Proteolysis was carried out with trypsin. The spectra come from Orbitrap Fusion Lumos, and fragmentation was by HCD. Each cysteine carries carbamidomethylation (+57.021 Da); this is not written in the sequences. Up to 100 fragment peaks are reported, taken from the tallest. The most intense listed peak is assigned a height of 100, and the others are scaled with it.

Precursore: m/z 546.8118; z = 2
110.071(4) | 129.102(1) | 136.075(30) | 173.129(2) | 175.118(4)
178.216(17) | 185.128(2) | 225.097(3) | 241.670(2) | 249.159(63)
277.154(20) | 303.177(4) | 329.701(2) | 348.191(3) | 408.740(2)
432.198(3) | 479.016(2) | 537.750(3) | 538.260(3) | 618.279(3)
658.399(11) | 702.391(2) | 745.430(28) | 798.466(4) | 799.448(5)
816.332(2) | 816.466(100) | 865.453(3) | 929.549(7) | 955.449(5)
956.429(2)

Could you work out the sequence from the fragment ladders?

Converting the precursor at m/z 546.8118 (2+) to neutral mass gives 1091.609 Da.

y series | from C-terminus | start H2O + H+ (19.018):
y1 175.118: +156.100 = R
y2 303.177: +128.059 = Q
y ion 658.399: +355.222 = a stretch of undetermined residues
y ion 745.430: +87.031 = S
y ion 816.466: +71.036 = A
y ion 929.549: +113.083 = L/I
MH+ exceeds the last y ion by 163.07, corresponding to Y

Starting from a proton (1.007), the b series reads from the N-terminus:
b2 277.154: +276.147 = possibly L/I + Y (order not shown)
b3 348.191: +71.037 = A

These singly charged ions give only part of the sequence: YLAS{355.222}QR. Each L may be isoleucine.

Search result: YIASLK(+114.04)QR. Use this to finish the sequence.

355.222: LK(+114.04), 355.222 by calculation
Total: 1091.609 Da calculated, 1091.609 Da from the precursor.

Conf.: 0.99
Fragment matches: 136.075 is imm Y, 175.118 is y1, 185.128 is int. IA, 249.159 is a2, 277.154 is b2, 303.177 is y2, 329.701 is y4²⁺, 348.191 is b3, 408.740 is y6²⁺, 658.399 is y4, 745.430 is y5, 816.466 is y6, 929.549 is y7